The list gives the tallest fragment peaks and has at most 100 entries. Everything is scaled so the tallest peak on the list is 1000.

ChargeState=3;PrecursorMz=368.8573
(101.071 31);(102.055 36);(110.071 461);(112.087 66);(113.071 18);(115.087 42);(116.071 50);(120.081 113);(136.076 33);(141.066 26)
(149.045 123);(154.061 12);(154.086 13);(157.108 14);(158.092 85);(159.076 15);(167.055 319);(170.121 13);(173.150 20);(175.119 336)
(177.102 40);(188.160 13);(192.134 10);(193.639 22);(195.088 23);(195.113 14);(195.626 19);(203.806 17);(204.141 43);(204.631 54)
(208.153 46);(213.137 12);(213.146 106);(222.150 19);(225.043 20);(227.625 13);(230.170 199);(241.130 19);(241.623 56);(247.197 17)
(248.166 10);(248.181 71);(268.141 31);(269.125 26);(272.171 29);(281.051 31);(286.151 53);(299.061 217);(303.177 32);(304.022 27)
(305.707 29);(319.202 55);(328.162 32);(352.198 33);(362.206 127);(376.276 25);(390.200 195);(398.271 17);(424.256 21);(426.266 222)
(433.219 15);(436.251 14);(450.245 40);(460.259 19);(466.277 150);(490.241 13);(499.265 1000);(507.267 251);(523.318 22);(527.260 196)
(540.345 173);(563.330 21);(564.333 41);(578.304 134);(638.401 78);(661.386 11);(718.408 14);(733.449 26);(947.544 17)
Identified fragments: [(175.119, "y1 +R"), (303.177, "y2 +Q"), (450.245, "y3 +F"), (507.267, "y4 +G"), (578.304, "y5 +A"), (390.200, "b1 +(tmt)-C(cam)"), (527.260, "b2 +H"), (328.162, "b4²⁺ +AG"), (157.108, "y1-H2O"), (158.092, "y1-NH3"), (286.151, "y2-NH3"), (433.219, "y3-NH3"), (490.241, "y4-NH3"), (362.206, "a1"), (499.265, "a2"), (101.071, "immonium Q"), (110.071, "immonium H"), (112.087, "immonium R-NH3"), (120.081, "immonium F"), (230.170, "cleaved tag")]
Peptide: (tmt)-C(cam)HAGFQR [confident]
Modifications: a TMT 6/10/11-plex tag on the N-terminus and carbamidomethylation on C1; Chemical formula: C44[13C]4H74N15[15N]O12S; Calculated mass: 1103.5497 Da; Bonds covered: 6 of 6; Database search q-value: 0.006; Source protein: Fibrillin-2 (FBN2, P35556); Residues: 560-566; Residues the ladder does not order: none

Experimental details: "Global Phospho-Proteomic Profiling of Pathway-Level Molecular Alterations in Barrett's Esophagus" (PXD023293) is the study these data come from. The sample was prepared from Homo sapiens. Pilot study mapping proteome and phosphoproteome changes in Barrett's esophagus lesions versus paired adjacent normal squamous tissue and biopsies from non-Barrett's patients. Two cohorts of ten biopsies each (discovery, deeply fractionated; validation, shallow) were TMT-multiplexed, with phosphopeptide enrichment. Recorded for this sample: material: esophageal biopsy; multiplexed: Barrett's esophagus, paired adjacent normal and non-Barrett's control biopsies. The peptides result from digestion with trypsin. Instrument for these spectra: Q Exactive HF-X. Note that fragments of known charge are reported as if singly charged.